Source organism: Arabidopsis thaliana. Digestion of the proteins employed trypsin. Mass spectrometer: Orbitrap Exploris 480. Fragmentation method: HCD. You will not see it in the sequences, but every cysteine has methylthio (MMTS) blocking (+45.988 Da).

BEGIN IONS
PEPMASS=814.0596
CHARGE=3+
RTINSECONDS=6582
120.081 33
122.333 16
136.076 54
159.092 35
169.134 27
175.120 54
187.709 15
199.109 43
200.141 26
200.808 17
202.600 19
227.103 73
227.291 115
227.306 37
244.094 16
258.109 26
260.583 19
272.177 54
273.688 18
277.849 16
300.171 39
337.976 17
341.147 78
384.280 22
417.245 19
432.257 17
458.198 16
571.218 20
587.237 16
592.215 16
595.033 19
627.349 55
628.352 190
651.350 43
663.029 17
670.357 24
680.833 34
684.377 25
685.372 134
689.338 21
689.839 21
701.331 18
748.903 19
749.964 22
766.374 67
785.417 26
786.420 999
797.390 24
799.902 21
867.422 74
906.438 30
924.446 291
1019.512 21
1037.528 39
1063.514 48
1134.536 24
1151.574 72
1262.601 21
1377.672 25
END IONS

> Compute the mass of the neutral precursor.
2439.157 Da, where the mass equals 3 times (m/z − 1.00728).

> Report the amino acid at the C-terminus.
It is arginine (R).

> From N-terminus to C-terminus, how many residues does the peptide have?
Peptide length = 20 residues.

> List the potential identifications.
- WILQETYEPENLGTDSFLER | 0.99

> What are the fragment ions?
m/z 120.081: imm F
m/z 136.076: imm Y
m/z 159.092: imm W
m/z 175.120: y1
m/z 272.177: a2
m/z 300.171: b2
m/z 341.147: int PEN
m/z 417.245: y3
m/z 651.350: y5
m/z 670.357: b5
m/z 689.338: y12 2+
m/z 689.839: y12 2+ 13C
m/z 766.374: y6
m/z 867.422: y7
m/z 906.438: y8-H2O
m/z 924.446: y8
m/z 1019.512: y9-H2O
m/z 1037.528: y9
m/z 1063.514: b8
m/z 1134.536: y10-NH3
m/z 1151.574: y10
m/z 1262.601: y11-H2O
m/z 1377.672: y12

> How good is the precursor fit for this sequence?
The expected m/z is 814.0604, making the error -1.0 ppm.